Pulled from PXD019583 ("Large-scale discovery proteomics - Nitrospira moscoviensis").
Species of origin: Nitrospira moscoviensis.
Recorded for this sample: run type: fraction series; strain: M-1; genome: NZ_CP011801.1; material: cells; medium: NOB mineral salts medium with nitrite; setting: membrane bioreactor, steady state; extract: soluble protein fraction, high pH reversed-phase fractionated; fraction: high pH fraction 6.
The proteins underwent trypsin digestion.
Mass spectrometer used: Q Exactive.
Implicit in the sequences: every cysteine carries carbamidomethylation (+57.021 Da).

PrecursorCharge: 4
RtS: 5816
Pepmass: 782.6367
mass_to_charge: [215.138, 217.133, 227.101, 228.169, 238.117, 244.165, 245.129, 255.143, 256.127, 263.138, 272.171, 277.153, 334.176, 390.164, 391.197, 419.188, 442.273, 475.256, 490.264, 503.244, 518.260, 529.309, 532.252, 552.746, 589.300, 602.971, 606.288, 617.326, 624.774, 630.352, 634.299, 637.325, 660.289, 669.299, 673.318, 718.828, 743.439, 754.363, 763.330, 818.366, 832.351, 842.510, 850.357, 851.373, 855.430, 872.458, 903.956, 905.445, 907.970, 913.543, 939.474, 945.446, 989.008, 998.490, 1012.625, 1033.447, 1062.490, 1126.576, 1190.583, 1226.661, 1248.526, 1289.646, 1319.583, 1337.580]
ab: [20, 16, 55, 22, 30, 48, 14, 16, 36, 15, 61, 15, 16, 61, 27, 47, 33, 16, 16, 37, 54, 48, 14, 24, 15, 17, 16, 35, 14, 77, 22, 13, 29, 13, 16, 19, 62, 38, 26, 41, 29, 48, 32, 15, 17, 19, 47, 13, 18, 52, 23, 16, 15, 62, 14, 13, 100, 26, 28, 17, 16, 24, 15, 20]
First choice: STPEYIMESIVAPSAYVVKPFPDNTM[+15.9949]PK (90%)
Calculated mass: 3126.5294 Da; Share of listed intensity explained: 44%; Protein: Putative dihem cytochrome c (NITMOv2_3642, A0A0K2GGR8); Species: Nitrospira moscoviensis; Measured neutral mass: 3126.518 Da
Fragment ions: y2 244.17, y3 391.20, y5 606.29, y7 818.37, y9 1062.49, y10 1190.58, y11 1289.65, y15(2+) 855.43, y16(2+) 903.96, y16(3+) 602.97, y17(2+) 939.47, y18(2+) 989.01, y9-CH4SO 998.49, b6-H2O 673.32, int. APS-H2O 238.12, int. APS 256.13, int. AYV 334.18, int. PEY 390.16, int. PSAY 419.19, int. PEYI 503.24, int. PSAYV 518.26, int. PSAYVV 617.33, int. PEYIME 763.33